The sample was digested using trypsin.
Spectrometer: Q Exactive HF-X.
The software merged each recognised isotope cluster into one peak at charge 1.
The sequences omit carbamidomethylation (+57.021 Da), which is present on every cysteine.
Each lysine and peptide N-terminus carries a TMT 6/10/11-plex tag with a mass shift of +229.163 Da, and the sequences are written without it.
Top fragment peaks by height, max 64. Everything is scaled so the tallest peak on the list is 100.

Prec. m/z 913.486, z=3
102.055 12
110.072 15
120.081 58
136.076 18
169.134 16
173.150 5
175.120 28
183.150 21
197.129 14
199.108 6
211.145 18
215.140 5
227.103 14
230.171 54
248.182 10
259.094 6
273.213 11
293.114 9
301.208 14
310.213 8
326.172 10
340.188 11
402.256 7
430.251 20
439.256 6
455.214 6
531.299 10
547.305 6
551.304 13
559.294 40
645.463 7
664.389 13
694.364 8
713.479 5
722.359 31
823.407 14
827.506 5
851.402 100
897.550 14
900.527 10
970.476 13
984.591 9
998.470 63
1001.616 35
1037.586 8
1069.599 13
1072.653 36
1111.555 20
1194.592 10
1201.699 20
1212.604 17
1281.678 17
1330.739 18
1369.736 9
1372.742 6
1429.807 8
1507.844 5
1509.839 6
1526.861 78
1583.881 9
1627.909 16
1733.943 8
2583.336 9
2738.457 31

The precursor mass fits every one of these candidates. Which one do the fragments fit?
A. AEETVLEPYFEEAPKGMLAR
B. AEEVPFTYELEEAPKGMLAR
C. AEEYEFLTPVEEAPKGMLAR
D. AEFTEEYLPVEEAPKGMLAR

The answer is C.

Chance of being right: 99%
What each peak is: [(175.120, "y1"), (547.305, "y5"), (1001.616, "y7"), (1072.653, "y8"), (1201.699, "y9"), (1330.739, "y10"), (1429.807, "y11"), (1526.861, "y12"), (1627.909, "y13"), (301.208, "b1"), (430.251, "b2"), (559.294, "b3"), (722.359, "b4"), (851.402, "b5"), (998.470, "b6"), (1111.555, "b7"), (1212.604, "b8"), (984.591, "y7-NH3"), (1509.839, "y12-NH3"), (1194.592, "b8-H2O"), (273.213, "a1"), (402.256, "a2"), (531.299, "a3"), (694.364, "a4"), (823.407, "a5"), (970.476, "a6"), (1369.736, "precursor^2"), (2738.457, "precursor"), (169.134, "int PV-CO"), (197.129, "int PV"), (199.108, "int TP"), (215.140, "int LT"), (259.094, "int EE"), (293.114, "int EY"), (326.172, "int PVE"), (455.214, "int PVEE"), (827.506, "int PKGMLA"), (102.055, "imm(E)"), (120.081, "imm(F)"), (136.076, "imm(Y)"), (230.171, "tag ion")]